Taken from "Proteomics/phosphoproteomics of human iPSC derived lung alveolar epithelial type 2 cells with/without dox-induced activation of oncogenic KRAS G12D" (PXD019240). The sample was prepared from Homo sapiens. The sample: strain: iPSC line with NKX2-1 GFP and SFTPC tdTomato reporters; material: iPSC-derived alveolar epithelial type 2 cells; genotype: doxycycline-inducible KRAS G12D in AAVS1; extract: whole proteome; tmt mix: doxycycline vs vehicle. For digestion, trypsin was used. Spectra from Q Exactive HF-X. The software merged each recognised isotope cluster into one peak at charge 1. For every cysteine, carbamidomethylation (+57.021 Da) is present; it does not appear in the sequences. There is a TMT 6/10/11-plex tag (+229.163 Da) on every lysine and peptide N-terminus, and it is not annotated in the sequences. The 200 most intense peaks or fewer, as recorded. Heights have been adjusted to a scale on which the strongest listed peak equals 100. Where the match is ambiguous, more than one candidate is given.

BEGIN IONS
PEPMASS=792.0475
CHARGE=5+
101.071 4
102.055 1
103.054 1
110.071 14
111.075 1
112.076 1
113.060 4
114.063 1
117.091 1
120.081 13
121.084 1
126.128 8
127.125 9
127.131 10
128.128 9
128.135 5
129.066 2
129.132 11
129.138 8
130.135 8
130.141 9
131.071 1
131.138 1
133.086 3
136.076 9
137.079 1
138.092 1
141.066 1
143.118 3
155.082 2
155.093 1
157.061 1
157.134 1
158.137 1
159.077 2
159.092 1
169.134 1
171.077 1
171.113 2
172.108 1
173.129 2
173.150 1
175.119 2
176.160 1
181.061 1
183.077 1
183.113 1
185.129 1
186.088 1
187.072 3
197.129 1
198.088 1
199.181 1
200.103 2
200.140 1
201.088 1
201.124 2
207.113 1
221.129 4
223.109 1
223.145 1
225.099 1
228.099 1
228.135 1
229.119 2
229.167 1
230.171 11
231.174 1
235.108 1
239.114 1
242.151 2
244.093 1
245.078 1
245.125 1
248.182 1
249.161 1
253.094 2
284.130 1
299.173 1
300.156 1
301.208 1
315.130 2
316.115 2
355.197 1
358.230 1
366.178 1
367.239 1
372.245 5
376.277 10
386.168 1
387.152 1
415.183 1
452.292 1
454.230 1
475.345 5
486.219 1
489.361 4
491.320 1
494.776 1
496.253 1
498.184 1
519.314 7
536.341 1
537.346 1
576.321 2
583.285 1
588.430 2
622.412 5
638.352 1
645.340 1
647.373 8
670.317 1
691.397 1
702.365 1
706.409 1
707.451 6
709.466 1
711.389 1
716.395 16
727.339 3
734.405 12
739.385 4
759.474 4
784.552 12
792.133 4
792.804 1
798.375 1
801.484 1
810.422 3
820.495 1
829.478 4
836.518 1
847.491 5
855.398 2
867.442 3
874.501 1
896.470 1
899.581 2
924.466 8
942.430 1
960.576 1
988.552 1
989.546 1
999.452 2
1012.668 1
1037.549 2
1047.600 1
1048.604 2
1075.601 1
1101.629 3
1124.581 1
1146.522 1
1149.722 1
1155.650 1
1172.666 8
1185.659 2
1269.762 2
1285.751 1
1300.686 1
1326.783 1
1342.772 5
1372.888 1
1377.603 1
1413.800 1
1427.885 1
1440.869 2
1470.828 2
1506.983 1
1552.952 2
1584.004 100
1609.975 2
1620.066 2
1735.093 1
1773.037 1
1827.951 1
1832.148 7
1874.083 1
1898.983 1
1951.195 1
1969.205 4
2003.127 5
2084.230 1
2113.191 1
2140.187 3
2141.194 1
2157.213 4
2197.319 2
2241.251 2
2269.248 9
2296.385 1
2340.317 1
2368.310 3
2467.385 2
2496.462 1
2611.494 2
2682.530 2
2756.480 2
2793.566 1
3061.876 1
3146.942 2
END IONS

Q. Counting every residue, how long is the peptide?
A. A total of 30 residues.

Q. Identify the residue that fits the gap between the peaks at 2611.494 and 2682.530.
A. Gap 71.036: alanine (A), residue mass 71.037.

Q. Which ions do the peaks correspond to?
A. y1 +K 376.277 | y2 +L 489.361 | y3 +V 588.430 | y5 +PV 784.552 | y6 +D 899.581 | y7 +I 1012.668 | y8 +H 1149.722 | y9 +K 1506.983 | y10 +L 1620.066 | y11 +D 1735.093 | y12 +P 1832.148 | y13 +H 1969.205 | y14 +D 2084.230 | y15 +L 2197.319 | y16 +V 2296.385 | y18 +EA 2496.462 | y19 +D 2611.494 | y20 +A 2682.530 | b1 +A 301.208 | b2 +A 372.245 | b3 +F 519.314 | b4 +Q 647.373 | b5 +S 734.405 | b6 +L 847.491 | b7 +L 960.576 | b8 +D 1075.601 | y13-H2O 1951.195 | y21-NH3 2793.566 | b5-H2O 716.395 | b6-H2O 829.478 | a3 491.320 | a5 706.409 | a8 1047.600 | int(LDA) 300.156 | int(DAQ) 315.130 | int(ADE) 316.115 | int(LDH) 366.178 | int(DAQA) 386.168 | int(ADEA) 387.152 | int(DEAV) 415.183 | int(PDLKH) 820.495 | Imm-Q 101.071 | Imm-E 102.055 | Imm-H 110.071 | Imm-F 120.081 | intact tag 230.171 | tag reporter 126.128 | tag reporter 127.125 | tag reporter 127.131 | tag reporter 128.128 | tag reporter 128.135 | tag reporter 129.132 | tag reporter 129.138 | tag reporter 130.135 | tag reporter 130.141 | tag reporter 131.138 | Imm-H isotope 111.075 | Imm-F isotope 121.084 | intact tag isotope 231.174

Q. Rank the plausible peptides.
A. AAFQSLLDAQADEAVLDHPDLKHIDPVVLK - 99%

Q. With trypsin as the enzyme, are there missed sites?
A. Uncut after K22; total 1.